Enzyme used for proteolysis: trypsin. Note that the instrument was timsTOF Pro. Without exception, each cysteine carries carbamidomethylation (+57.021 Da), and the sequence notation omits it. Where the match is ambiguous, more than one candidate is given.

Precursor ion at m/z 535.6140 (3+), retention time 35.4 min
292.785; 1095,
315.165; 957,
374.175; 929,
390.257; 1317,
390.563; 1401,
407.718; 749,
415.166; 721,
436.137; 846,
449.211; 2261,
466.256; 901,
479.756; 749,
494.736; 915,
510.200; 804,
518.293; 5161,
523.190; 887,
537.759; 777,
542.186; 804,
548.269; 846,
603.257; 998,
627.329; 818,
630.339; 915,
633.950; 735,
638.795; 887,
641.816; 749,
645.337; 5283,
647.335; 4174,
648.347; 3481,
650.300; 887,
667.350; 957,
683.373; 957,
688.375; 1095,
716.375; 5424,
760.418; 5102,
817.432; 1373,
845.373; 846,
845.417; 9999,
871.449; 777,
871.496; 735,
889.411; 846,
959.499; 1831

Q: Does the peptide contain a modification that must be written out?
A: No modification to report.

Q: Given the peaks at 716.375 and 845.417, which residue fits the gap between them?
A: Gap: 129.042 | Match: glutamate (E) | Residue mass: 129.043

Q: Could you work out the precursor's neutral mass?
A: The value is 1603.820 Da, the product of (m/z − 1.00728) and 3.

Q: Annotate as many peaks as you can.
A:
315.17 y5-H2O++
449.21 b3
479.76 b8++
518.29 y4
627.33 b5-H2O
645.34 b5
647.34 y5
688.38 a6
716.38 b6
760.42 y6
845.42 b7
871.45 y7-H2O

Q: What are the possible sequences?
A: {"ERYPVAEIEETIR": 0.99}

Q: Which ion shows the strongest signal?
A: The signal at m/z 845.417 is annotated b7: the first 7 residues (ERYPVAE), charge 1+.